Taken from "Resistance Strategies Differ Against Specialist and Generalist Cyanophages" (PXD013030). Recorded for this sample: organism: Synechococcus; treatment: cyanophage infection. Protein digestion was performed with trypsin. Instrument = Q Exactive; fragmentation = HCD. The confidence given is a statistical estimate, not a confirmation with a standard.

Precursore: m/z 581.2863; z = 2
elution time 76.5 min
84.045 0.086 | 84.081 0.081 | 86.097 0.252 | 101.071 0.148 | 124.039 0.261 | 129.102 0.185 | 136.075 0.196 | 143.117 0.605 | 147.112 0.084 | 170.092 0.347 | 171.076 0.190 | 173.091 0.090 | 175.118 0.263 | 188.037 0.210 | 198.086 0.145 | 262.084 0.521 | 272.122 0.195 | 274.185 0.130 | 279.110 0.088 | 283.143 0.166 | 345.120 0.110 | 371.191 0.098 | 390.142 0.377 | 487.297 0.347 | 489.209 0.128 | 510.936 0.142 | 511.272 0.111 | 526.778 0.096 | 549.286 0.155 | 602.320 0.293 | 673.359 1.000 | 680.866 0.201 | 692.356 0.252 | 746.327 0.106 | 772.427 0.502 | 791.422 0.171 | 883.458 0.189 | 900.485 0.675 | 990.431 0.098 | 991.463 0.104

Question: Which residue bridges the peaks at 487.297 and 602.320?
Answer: The observed gap, 115.023, agrees with the residue mass of aspartate (D), 115.027.

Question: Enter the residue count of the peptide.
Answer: The peptide has 10 residues.

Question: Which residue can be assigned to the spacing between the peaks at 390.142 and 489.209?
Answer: It works out to 99.067, which fits valine (V) (residue mass 99.068).

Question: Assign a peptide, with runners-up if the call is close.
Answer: [Carbamidomethyl]-GM[Oxidation]QVADAQLR (90%)

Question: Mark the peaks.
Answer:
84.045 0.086 [imm. Q-NH3] | 84.081 0.081 [unknown] | 86.097 0.252 [imm. L/I] | 101.071 0.148 [imm. Q] | 124.039 0.261 [unknown] | 129.102 0.185 [unknown] | 136.075 0.196 [unknown] | 143.117 0.605 [unknown] | 147.112 0.084 [unknown] | 170.092 0.347 [unknown] | 171.076 0.190 [unknown] | 173.091 0.090 [unknown] | 175.118 0.263 [y1] | 188.037 0.210 [unknown] | 198.086 0.145 [b2-CH4SO] | 262.084 0.521 [b2] | 272.122 0.195 [unknown] | 274.185 0.130 [unknown] | 279.110 0.088 [unknown] | 283.143 0.166 [unknown] | 345.120 0.110 [unknown] | 371.191 0.098 [unknown] | 390.142 0.377 [b3] | 487.297 0.347 [y4] | 489.209 0.128 [b4] | 510.936 0.142 [unknown] | 511.272 0.111 [unknown] | 526.778 0.096 [unknown] | 549.286 0.155 [prec-CH4SO++] | 602.320 0.293 [y5] | 673.359 1.000 [y6] | 680.866 0.201 [unknown] | 692.356 0.252 [unknown] | 746.327 0.106 [unknown] | 772.427 0.502 [y7] | 791.422 0.171 [unknown] | 883.458 0.189 [y8-NH3] | 900.485 0.675 [y8] | 990.431 0.098 [unknown] | 991.463 0.104 [unknown]

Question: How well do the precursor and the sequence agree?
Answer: The error is -2.4 ppm, given a calculated m/z of 581.2877.

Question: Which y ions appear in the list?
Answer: y1, y4, y5, y6, y7 and y8.

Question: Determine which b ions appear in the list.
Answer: b2, b3 and b4.